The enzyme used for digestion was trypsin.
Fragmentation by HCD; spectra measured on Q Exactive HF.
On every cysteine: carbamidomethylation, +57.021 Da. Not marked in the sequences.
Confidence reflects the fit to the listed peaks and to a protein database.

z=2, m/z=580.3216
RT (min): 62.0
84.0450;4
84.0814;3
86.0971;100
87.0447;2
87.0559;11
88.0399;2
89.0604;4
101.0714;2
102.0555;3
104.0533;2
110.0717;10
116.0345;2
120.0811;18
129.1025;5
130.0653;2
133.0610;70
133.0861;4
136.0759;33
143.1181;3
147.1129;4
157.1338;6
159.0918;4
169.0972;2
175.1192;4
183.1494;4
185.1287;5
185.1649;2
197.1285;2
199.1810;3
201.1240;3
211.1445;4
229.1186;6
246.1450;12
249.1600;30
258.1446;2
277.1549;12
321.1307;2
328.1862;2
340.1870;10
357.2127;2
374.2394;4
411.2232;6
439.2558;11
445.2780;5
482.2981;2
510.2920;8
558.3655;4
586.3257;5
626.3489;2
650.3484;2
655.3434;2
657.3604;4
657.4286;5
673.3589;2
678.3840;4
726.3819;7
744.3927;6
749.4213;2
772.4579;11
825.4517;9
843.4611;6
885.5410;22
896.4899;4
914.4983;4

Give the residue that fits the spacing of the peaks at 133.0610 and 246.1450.
Gap 113.0840: leucine or isoleucine (L/I), residue mass 113.0841.

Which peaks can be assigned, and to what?
84.05 (immonium E-H2O); 86.10 (immonium L/I); 87.06 (immonium N); 102.06 (immonium E); 116.03 (y1-NH3); 120.08 (immonium F); 133.06 (y1); 157.13 (internal-AI-CO); 169.10 (b2); 183.15 (internal-PI-CO); 185.13 (internal-AI); 211.14 (internal-PI); 229.12 (y2-NH3); 246.15 (y2); 258.14 (internal-SVA); 340.19 (internal-PIE); 411.22 (b4); 439.26 (internal-PIEV); 482.30 (a5); 510.29 (b5); 586.33 (internal-PIEVF); 650.35 (y6); 657.36 (b6); 673.36 (internal-PIEVFS); 726.38 (b7-H2O); 744.39 (b7); 749.42 (y7); 825.45 (b8-H2O); 843.46 (b8); 896.49 (b9-H2O); 914.50 (b9)

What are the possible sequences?
APIEVFSVAIN [high]

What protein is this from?
Small ribosomal subunit protein uS7 (rpsG, Q0K610), residues 57 to 67.